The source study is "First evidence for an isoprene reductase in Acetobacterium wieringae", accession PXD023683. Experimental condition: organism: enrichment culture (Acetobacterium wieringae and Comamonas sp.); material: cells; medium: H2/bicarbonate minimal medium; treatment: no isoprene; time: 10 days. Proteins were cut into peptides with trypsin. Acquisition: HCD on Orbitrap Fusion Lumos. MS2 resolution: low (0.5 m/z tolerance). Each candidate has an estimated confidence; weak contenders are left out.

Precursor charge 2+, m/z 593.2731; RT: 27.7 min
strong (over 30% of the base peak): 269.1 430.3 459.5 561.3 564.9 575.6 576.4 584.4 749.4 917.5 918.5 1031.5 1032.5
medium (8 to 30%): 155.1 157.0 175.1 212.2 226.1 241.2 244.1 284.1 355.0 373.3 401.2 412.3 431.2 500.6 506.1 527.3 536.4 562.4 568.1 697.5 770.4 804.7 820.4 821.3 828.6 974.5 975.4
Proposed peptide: GPGGPAGMMPGEK
Certainty: confident
Mods: none
Theoretical neutral mass: 1184.5318 Da
Annotated peaks: 155.1 b2, 212.2 b3, 241.2 a4, 269.1 b4, 412.3 y4-H2O, 430.3 y4, 431.2 y4+i, 459.5 y9^2, 561.3 y5, 562.4 y5+i, 564.9 y12^2, 584.4 parent-H2O^2, 749.4 y7, 820.4 y8, 821.3 y8+i, 917.5 y9, 918.5 y9+i, 974.5 y10, 975.4 y10+i, 1031.5 y11, 1032.5 y11+i